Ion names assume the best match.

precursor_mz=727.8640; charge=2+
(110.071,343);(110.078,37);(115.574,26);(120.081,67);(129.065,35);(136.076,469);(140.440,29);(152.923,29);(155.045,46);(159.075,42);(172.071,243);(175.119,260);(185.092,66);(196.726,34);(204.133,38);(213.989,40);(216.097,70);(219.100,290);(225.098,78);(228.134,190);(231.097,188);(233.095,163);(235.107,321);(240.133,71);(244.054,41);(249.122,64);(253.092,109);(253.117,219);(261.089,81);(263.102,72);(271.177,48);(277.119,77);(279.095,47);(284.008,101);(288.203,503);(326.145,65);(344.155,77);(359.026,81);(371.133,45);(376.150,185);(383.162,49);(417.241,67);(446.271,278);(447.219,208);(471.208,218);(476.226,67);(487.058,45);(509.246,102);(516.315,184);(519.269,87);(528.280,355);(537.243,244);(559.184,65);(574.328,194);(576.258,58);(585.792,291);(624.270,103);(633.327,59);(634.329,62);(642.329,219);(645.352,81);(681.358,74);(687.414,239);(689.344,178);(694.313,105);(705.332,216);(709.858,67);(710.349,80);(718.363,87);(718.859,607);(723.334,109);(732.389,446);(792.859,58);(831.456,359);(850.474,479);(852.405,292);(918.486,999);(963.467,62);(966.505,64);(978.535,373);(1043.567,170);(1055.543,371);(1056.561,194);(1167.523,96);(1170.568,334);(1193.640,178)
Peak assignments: 110.07: imm H, 155.05: b2-NH3, 172.07: b2, 175.12: y1, 225.10: internal HS, 228.13: internal NL, 253.09: internal DH, 271.18: y2-NH3, 288.20: y2, 383.16: b4-NH3, 417.24: y3, 509.25: a5, 516.32: y4, 519.27: y9-H2O 2+, 528.28: y9 2+, 537.24: b5, 585.79: y10 2+, 624.27: b6, 633.33: y11-H2O 2+, 642.33: y11 2+, 645.35: y5, 705.33: b7-H2O, 718.86: precursor-H2O 2+, 723.33: b7, 732.39: y6, 831.46: y7, 918.49: y8, 1055.54: y9, 1167.52: b11, 1170.57: y10
Leading candidate: GNLDHSVSEVELR
ID confidence: 99%
Elemental formula: C60H99N19O23
Theoretical neutral mass: 1453.7161 Da
Mass error: -1.8 ppm
Bonds covered: 11 of 12
Protein match: Putative RNA-binding protein 15B (RBM15B, Q8NDT2)
Position in protein: 342-354
Protein's organism: Homo sapiens
Order taken from the database: G1-N2

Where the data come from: The sample was taken from Homo sapiens. Method used for fragmentation: HCD.